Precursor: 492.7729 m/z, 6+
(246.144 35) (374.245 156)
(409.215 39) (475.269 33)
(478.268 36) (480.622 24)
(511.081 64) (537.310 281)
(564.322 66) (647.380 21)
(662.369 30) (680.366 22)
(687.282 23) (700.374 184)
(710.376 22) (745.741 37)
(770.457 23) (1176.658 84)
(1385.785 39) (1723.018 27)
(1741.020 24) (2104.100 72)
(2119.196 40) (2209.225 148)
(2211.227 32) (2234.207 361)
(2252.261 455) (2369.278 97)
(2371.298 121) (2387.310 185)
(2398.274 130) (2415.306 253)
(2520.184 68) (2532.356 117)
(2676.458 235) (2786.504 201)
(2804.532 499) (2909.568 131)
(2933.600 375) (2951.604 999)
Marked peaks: 374.25 [y3] | 537.31 [y4] | 700.37 [y5] | 2676.46 [y20] | 2804.53 [y21] | 2252.26 [b17] | 2415.31 [b18] | 2211.23 [y17-H2O] | 2786.50 [y21-H2O] | 2119.20 [b16-H2O] | 2234.21 [b17-H2O] | 2398.27 [b18-NH3] | 2387.31 [a18] | 2951.60 [precursor]
Assignment: FKRYQVKFRRRREGKTDYYARK (prob. 60%)

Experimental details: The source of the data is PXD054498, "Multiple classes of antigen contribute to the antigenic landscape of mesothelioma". Source species: Homo sapiens. The sample: material: pleural effusion cells; clinical group: epithelioid malignant pleural mesothelioma; extract: HLA class I peptides (W6/32 immunoprecipitation). The peptides under study were measured in the absence of a protease digestion step. Instrument used: Bruker Daltonics timsTOF series.